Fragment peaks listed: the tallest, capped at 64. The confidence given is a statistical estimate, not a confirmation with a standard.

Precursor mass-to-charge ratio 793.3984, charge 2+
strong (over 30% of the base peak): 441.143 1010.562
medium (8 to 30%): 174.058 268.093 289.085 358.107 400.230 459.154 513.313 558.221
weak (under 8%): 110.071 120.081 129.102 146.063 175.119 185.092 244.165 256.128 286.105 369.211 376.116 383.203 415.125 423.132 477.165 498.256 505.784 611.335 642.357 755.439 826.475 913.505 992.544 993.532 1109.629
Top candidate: [+42.0106]-MDSTVPSALELPQR
Match probability: 99%
Mods: acetylation on the N-terminus; Formula: C67H112N18O24S; Explained intensity: 77%; Neutral mass: 1584.782 Da; Residues the ladder does not order: P12-Q13
Fragment matches: y9 at 1010.56; b4-H2O at 459.15; b2 at 289.09; b1 at 174.06; y3 at 400.23; y4 at 513.31; b3-H2O at 358.11; b5-H2O at 558.22; y9^2 at 505.78; y1 at 175.12; y8 at 913.51; y3-NH3 at 383.20; y6 at 755.44; y5 at 642.36; internal PSALE at 498.26; y10 at 1109.63; a1 at 146.06; internal PSALEL at 611.34; y7 at 826.48; y9-H2O at 992.54; b3 at 376.12; b4 at 477.17; internal PSA at 256.13; internal PSAL at 369.21; internal PS at 185.09; y9-NH3 at 993.53

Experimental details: Source organism: Homo sapiens. The sample: material: ejaculated spermatozoa. Proteolytic enzyme: trypsin. The experiment used HCD for fragmentation.